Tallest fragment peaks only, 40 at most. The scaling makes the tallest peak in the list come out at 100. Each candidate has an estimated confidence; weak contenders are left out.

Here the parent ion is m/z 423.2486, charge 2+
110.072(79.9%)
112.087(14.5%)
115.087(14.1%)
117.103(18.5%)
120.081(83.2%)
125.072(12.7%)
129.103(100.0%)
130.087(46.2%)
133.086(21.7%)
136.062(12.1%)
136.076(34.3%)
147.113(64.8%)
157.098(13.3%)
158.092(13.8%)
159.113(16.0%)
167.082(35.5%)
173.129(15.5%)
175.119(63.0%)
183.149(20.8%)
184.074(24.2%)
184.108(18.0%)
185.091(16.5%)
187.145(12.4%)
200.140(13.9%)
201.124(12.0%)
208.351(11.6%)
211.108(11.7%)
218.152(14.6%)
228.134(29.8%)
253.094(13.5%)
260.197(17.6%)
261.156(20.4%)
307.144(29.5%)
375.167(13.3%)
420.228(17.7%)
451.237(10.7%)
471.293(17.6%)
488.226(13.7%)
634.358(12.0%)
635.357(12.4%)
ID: VGGLVLC[Carbamidomethyl]K [0.75]; alternatively VQFPLNK [0.10]
The fragments do not clearly separate these candidates.
Fragment annotation, assuming the first:
147.11 y1
307.14 y2
420.23 y3
157.10 b2
130.09 y1-NH3
129.10 a2
228.13 internal GGL

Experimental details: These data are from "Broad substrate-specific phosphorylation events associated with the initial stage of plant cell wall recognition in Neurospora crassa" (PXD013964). Sample: Neurospora crassa. The sample: strain: FGSC 2489; genotype: wild type; medium: Vogel's salts, pre-grown on 2% sucrose; treatment: glucomannodextrins; dose: 2 mM; time: 2 minute; extract: IMAC phosphopeptide enrichment. The digest was prepared with trypsin. Mass spectrometer used: Q Exactive.